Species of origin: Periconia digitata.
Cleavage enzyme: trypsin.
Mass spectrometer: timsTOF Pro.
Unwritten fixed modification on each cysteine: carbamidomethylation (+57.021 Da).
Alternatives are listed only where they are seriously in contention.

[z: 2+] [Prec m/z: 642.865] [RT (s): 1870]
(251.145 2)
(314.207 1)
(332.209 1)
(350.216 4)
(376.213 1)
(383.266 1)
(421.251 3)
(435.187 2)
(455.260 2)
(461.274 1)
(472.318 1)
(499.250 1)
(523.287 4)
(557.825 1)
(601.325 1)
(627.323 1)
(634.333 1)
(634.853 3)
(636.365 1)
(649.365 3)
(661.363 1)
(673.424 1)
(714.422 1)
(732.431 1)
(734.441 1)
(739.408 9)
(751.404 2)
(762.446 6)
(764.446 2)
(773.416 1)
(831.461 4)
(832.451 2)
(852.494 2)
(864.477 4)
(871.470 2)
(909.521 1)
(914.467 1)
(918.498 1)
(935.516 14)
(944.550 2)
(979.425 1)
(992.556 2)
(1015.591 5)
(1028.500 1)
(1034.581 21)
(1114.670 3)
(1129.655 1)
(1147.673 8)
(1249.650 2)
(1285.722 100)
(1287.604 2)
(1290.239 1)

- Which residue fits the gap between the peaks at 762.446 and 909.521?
  The spacing of 147.075 matches phenylalanine (F), whose residue mass is 147.068.

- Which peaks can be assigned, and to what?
  m/z 376.213: y3
m/z 523.287: y4
m/z 636.365: y5
m/z 751.404: y6
m/z 864.477: y7
m/z 935.516: y8
m/z 1034.581: y9
m/z 1147.673: y10
m/z 251.145: b2
m/z 350.216: b3
m/z 421.251: b4
m/z 649.365: b6
m/z 762.446: b7
m/z 909.521: b8
m/z 455.260: b8²⁺
m/z 918.498: y8-NH3
m/z 1129.655: y10-H2O
m/z 332.209: b3-H2O
m/z 992.556: b9-H2O

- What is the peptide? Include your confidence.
  HLVAIDIFTQK
Match confidence: confident, 99%

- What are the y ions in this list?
  y3, y4, y5, y6, y7, y8, y9 and y10.

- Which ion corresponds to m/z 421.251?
  At m/z 421.251 the ion is b4, which denotes the first 4 residues (HLVA), charge 1+.